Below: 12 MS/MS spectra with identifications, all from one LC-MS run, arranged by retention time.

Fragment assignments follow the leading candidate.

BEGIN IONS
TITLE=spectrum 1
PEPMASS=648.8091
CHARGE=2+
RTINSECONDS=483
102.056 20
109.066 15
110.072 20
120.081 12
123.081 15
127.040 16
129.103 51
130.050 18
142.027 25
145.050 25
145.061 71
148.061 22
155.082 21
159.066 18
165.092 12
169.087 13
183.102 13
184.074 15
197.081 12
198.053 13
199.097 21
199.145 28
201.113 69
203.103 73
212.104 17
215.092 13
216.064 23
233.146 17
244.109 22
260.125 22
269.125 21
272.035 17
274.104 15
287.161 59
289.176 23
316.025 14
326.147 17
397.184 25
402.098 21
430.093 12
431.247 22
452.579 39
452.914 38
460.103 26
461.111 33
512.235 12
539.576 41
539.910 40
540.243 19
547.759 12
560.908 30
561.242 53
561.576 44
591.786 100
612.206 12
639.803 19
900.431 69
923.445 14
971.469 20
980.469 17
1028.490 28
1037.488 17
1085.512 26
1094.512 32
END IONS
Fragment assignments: 203.10 y2 | 212.10 b3 | 260.13 y3 | 269.13 b4 | 326.15 b5 | 397.18 b6 | 547.76 b16^2 | 591.79 y16^2 | 639.80 prec-H2O^2 | 900.43 y12 | 923.45 b13 | 971.47 y13 | 980.47 b14 | 1028.49 y14 | 1037.49 b15 | 1085.51 y15 | 1094.51 b16
Likeliest peptide: GGPGGAGGARGGAGGGPS, probability 99%
Cleavages seen: 9 of 17 | Species: Mus musculus

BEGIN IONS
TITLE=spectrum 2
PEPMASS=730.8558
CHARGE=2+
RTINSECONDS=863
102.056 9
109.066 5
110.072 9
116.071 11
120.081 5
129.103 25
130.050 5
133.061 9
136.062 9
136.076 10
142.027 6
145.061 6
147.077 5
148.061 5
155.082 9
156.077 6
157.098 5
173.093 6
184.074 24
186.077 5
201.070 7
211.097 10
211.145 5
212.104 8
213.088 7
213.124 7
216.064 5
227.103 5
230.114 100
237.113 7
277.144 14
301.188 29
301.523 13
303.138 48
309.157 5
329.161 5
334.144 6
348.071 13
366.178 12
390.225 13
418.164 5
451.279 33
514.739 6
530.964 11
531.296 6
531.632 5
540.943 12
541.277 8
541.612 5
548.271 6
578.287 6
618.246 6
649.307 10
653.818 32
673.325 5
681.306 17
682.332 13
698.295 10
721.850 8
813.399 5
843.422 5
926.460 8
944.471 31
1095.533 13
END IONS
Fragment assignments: 116.07 y1 | 155.08 b2 | 173.09 y2 | 212.10 y3-H2O | 230.11 y3 | 309.16 b4 | 366.18 b5 | 548.27 y15^2 | 653.82 y18^2 | 673.33 b19^2 | 682.33 y19^2 | 721.85 prec-H2O^2 | 813.40 y11 | 1095.53 y15
Likeliest peptide: PGPGGPGGAGGARGGAGGGP, probability 90%
Cleavages seen: 8 of 19 | Species: Mus musculus

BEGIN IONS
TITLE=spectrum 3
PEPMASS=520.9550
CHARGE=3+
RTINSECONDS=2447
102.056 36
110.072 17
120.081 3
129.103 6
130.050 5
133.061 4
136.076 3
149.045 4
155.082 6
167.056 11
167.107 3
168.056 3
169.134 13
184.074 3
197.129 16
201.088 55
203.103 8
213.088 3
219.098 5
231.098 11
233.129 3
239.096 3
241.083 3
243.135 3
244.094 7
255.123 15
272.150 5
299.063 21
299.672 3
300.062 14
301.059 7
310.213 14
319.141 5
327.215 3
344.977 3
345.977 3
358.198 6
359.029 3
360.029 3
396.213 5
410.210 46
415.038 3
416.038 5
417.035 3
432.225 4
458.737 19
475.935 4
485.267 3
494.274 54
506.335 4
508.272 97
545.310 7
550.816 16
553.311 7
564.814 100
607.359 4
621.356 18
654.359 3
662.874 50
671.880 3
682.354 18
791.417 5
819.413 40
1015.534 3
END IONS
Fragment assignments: 102.06 imm E | 110.07 imm H | 169.13 int. PV-CO | 197.13 int. PV | 201.09 y2-H2O | 203.10 int. TE-CO | 213.09 int. TE-H2O | 219.10 y2 | 231.10 int. TE | 310.21 int. PVL | 327.22 b3 | 410.21 b7^2 | 458.74 b8^2 | 508.27 b9^2 | 553.31 b5 | 564.81 b10^2 | 621.36 b11^2 | 654.36 a6 | 662.87 b12-H2O^2 | 671.88 b12^2 | 682.35 b6 | 791.42 a7 | 819.41 b7 | 1015.53 b9
Likeliest peptide: RVAPEEHPVLLTEA, probability 99%
Cleavages seen: 9 of 13

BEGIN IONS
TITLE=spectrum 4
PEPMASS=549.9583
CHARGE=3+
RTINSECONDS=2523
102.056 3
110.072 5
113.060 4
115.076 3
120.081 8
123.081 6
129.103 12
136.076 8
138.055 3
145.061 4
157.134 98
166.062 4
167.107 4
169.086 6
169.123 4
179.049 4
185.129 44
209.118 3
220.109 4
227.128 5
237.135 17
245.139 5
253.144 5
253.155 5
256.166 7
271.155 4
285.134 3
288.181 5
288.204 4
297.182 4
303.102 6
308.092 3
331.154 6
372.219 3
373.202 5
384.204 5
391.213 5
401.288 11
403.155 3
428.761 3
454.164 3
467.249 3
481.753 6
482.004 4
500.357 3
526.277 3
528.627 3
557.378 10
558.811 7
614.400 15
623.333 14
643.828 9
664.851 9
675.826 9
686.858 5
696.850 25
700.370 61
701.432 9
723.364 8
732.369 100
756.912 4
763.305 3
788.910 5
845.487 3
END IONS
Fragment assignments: 102.06 imm E | 145.06 int. GS | 157.13 a2 | 185.13 b2 | 256.17 b3 | 288.20 y2 | 401.29 y3 | 500.36 y4 | 526.28 y15^3 | 557.38 y5 | 558.81 y11^2 | 614.40 y6 | 623.33 y12^2 | 664.85 y13-CH4SO^2 | 696.85 y13^2 | 700.37 y14-CH4SO^2 | 701.43 y7 | 723.36 y14-H2O^2 | 732.37 y14^2 | 756.91 y15-CH4SO^2 | 788.91 y15^2 | 845.49 y9
Likeliest peptide: ALAM[+15.9949]ERDGSSGGVIRL, probability 99%
Cleavages seen: 12 of 15 | Species: Mus musculus

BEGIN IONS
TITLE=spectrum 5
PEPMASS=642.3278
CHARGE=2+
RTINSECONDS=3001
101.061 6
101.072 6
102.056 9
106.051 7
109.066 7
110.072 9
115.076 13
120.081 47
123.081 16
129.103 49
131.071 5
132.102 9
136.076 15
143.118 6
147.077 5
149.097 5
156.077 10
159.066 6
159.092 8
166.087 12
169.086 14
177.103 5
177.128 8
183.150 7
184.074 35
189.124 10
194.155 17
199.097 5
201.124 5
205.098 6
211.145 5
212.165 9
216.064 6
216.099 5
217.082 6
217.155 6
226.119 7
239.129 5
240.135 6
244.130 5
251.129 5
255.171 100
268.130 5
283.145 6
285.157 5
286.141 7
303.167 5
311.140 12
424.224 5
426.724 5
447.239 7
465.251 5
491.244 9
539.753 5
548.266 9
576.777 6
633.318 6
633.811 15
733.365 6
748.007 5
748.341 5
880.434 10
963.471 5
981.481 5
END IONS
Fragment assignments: 102.06 imm E | 120.08 imm F | 132.10 y1 | 189.12 y2 | 226.12 b2-H2O | 244.13 b2 | 285.16 y3-H2O | 286.14 y3-NH3 | 303.17 y3 | 491.24 b8^2 | 539.75 b9-NH3^2 | 548.27 b9^2 | 576.78 b10^2 | 633.32 prec-H2O^2 | 633.81 prec-NH3^2 | 733.37 b6 | 880.43 b7 | 963.47 b8-H2O | 981.48 b8
Likeliest peptide: KDREGFFTNGL, probability 99%
Cleavages seen: 6 of 10 | Species: Mus musculus

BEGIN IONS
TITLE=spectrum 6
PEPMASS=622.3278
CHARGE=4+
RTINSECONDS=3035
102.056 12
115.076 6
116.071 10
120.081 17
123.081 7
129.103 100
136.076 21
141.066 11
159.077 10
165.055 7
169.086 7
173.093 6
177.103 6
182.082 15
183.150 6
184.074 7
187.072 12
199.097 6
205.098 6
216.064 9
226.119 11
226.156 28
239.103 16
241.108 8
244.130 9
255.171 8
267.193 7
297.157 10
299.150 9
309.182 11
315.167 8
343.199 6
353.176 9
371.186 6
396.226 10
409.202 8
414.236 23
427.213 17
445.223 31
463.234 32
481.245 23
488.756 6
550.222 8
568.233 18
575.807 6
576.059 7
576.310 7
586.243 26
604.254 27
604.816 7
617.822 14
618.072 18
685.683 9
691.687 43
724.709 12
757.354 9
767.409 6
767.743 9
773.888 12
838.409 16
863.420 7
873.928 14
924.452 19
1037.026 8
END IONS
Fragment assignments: 102.06 imm E | 120.08 imm F | 136.08 imm Y | 159.08 a2 | 182.08 y1 | 187.07 b2 | 239.10 y2 | 297.16 b3-H2O | 315.17 b3 | 343.20 int. DKV | 396.23 b4-H2O | 414.24 b4 | 575.81 y21^4 | 576.06 y21^4 13C | 576.31 y21^4 13C2 | 617.82 prec-H2O^4 | 618.07 prec-NH3^4 | 691.69 y19^3 | 724.71 y20^3 | 757.35 y7 | 767.41 y21^3 | 767.74 y21^3 13C | 773.89 y14^2 | 838.41 y15^2 | 873.93 y16^2 | 924.45 y17^2 | 1037.03 y19^2
Likeliest peptide: ADKVPKTAENFRALSTGEKGFGY, probability 90%
Cleavages seen: 10 of 22 | Species: Mus musculus

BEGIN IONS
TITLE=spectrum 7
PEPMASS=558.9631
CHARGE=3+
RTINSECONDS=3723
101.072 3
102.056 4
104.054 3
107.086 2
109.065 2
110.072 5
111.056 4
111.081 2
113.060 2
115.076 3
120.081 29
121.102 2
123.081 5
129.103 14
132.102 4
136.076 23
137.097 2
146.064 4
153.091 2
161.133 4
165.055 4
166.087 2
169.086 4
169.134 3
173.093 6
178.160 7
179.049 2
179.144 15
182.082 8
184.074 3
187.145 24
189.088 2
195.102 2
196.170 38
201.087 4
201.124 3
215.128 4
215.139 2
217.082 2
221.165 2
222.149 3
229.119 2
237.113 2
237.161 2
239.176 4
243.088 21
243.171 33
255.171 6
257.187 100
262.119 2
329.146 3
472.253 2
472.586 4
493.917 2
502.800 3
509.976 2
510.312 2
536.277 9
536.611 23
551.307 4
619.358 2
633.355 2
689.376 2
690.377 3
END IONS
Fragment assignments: 101.07 imm Q | 102.06 imm E | 110.07 imm H | 120.08 imm F | 136.08 imm Y | 173.09 a2 | 182.08 y1 | 201.09 b2 | 329.15 b3 | 502.80 b9^2 | 551.31 b10-NH3^2 | 633.36 b11^2 | 689.38 b6-H2O | 690.38 b12^2
Likeliest peptide: AEQIKHILANFNNY, probability 90%
Cleavages seen: 6 of 13 | Species: Mus musculus

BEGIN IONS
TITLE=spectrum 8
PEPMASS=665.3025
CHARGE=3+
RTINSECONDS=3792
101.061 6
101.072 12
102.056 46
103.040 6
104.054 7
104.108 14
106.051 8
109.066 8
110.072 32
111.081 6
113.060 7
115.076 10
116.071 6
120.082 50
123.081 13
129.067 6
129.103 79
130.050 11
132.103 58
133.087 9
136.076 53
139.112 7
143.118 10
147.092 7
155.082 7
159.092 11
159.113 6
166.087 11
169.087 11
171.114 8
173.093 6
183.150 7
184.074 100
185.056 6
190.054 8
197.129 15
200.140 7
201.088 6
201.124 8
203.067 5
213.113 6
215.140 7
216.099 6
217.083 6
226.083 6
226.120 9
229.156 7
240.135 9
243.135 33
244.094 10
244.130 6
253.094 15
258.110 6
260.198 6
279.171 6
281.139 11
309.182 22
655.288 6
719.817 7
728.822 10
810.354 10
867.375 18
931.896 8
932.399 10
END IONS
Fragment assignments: 102.06 imm E | 104.05 imm M | 110.07 imm H | 120.08 imm F | 132.10 y1 | 136.08 imm Y | 159.09 imm W | 203.07 a2 | 243.14 y2-H2O | 655.29 b10^2 | 719.82 b11-H2O^2 | 728.82 b11^2 | 810.35 b12^2 | 867.38 b13^2 | 931.90 b14^2 | 932.40 b14^2 13C
Likeliest peptide: DDM[+15.9949]EKIWHHTFYNEL, probability 90%
Cleavages seen: 5 of 14

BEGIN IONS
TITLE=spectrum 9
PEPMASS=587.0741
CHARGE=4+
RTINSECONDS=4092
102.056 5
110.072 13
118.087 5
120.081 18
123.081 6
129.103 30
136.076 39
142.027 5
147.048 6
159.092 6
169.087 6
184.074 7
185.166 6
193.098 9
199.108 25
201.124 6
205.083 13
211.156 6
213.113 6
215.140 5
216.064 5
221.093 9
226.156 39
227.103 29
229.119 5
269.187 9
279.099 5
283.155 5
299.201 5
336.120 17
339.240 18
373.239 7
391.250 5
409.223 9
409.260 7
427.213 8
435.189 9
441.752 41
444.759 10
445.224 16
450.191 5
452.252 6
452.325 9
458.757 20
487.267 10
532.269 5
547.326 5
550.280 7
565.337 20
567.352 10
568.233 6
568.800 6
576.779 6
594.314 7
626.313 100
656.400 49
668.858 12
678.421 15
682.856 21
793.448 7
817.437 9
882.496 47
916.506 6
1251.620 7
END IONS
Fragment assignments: 102.06 imm E | 136.08 imm Y | 193.10 int. GY-CO | 199.11 int. PE-CO | 201.12 int. DL-CO | 205.08 y2 | 215.14 int. TL | 221.09 int. GY | 226.16 int. PK | 227.10 int. PE | 229.12 int. DL | 279.10 int. YD | 336.12 int. GYD | 339.24 int. PKI | 409.22 b7^2 | 435.19 int. VGYD | 441.75 y8^2 | 452.25 int. PEPK | 452.33 int. PKII | 458.76 b8^2 | 487.27 b9^2 | 565.34 int. PEPKI | 567.35 int. PKIID | 568.80 b10^2 | 626.31 b11^2 | 656.40 y6 | 678.42 int. PEPKII | 682.86 b12^2 | 817.44 b7 | 882.50 y8 | 916.51 b8 | 1251.62 b11
Likeliest peptide: RKGM[+15.9949]NTLVGYDLVPEPKIIDA, probability 90%
Cleavages seen: 9 of 20 | Species: Mus musculus

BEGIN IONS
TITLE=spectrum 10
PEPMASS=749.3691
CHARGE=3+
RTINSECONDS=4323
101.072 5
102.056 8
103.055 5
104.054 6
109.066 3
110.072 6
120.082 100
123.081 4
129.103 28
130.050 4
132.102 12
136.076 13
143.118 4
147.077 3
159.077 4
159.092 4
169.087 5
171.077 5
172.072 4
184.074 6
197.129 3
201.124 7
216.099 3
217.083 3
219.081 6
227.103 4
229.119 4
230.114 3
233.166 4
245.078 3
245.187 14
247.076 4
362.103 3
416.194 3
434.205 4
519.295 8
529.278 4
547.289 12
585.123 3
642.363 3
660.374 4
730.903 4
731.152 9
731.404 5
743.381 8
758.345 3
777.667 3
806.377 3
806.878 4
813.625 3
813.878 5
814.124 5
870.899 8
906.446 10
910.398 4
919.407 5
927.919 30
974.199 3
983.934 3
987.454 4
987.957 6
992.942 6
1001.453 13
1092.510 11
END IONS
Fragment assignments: 102.06 imm E | 120.08 imm F | 132.10 y1 | 136.08 imm Y | 159.08 int. GT | 172.07 b2 | 201.12 int. SI | 216.10 int. GTG | 217.08 int. ED-CO | 245.08 int. ED | 245.19 y2 | 743.38 b8 | 806.38 b15^2 | 806.88 b15^2 13C | 870.90 b16^2 | 906.45 b9 | 919.41 b17-NH3^2 | 927.92 b17^2 | 992.94 b18-NH3^2 | 1001.45 b18^2 | 1092.51 b11
Likeliest peptide: NGTGGRSIYGEKFEDENFIL, probability 90%
Cleavages seen: 9 of 19 | Species: Mus musculus

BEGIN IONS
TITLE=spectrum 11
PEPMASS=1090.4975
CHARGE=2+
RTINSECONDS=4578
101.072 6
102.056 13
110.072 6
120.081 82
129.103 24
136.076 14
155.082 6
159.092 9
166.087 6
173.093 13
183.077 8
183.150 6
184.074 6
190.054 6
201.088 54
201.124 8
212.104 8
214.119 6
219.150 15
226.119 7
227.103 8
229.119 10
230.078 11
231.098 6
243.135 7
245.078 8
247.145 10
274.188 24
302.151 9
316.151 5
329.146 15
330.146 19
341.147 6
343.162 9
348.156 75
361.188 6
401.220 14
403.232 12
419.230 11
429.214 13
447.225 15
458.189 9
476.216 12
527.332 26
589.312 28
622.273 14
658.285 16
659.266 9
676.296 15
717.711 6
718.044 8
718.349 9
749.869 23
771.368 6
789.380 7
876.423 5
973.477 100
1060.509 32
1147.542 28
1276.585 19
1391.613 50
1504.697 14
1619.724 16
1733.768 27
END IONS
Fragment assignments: 102.06 a1 | 120.08 imm F | 155.08 int. PG | 159.09 imm W | 173.09 a2 | 183.08 b2-H2O | 201.09 b2 | 201.12 int. DI-CO | 214.12 int. VN | 219.15 int. FV-CO | 229.12 int. DI | 230.08 int. ND | 231.10 int. TE | 245.08 int. DE | 247.15 int. FV | 274.19 y2 | 329.15 int. VND | 330.15 b3-H2O | 343.16 int. NDI | 348.16 b3 | 361.19 int. FVN | 403.23 y3 | 419.23 a4 | 429.21 b4-H2O | 447.23 b4 | 458.19 int. NDID | 476.22 int. FVND | 589.31 y4 | 658.29 b6-H2O | 659.27 b6-NH3 | 676.30 b6 | 718.35 y5 | 771.37 b7-H2O | 789.38 b7 | 876.42 y7 | 973.48 y8 | 1060.51 y9 | 1147.54 y10 | 1276.59 y11 | 1391.61 y12 | 1504.70 y13 | 1619.72 y14 | 1733.77 y15
Likeliest peptide: EAFVNDIDESSPGTEWERV, probability 99%
Cleavages seen: 15 of 18 | Species: Mus musculus

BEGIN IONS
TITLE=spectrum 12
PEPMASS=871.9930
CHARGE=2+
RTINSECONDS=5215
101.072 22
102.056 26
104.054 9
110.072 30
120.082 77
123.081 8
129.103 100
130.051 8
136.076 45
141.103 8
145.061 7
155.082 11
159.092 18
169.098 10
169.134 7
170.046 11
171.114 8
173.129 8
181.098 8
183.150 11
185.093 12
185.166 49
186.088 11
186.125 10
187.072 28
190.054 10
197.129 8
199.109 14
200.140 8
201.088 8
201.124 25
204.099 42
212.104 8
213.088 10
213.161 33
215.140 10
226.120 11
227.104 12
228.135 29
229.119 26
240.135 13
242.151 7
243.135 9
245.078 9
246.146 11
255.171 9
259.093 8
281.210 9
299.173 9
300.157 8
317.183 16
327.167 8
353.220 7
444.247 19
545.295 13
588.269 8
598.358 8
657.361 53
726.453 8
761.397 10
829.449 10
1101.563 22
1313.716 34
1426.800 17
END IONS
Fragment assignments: 102.06 imm E | 120.08 imm F | 185.17 a2 | 186.09 y2-H2O | 187.07 y2-NH3 | 204.10 y2 | 213.16 b2 | 299.17 y3-H2O | 300.16 y3-NH3 | 317.18 y3 | 545.30 y5 | 588.27 int. PEFVD | 598.36 b7 | 657.36 b13^2 | 726.45 b8 | 1313.72 b13 | 1426.80 b14
Likeliest peptide: LVGGASLKPEFVDIINA, probability 90%
Cleavages seen: 7 of 16 | Species: Mus musculus

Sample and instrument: Organism of origin: Mus musculus. Peptidome map of seven metabolically active mouse tissues (liver, muscle, ileum, brain, pancreas, epididymal and subcutaneous fat) from four diabetes-research mouse groups: leptin receptor-deficient db/db versus db/+ on C57BL/KS, and C57BL/6J on low-fat versus high-fat diet, with 12 animals per group. The data were used to train a machine learning model that ranks candidate bioactive peptides, some of which were then tested for function. Sample conditions: material: brain; strain: C57BL/KS; genotype: Lepr db/+; health: lean control; time: age 15 weeks. A protease was not used on the sample before the peptides were measured. How were the ions fragmented? By HCD.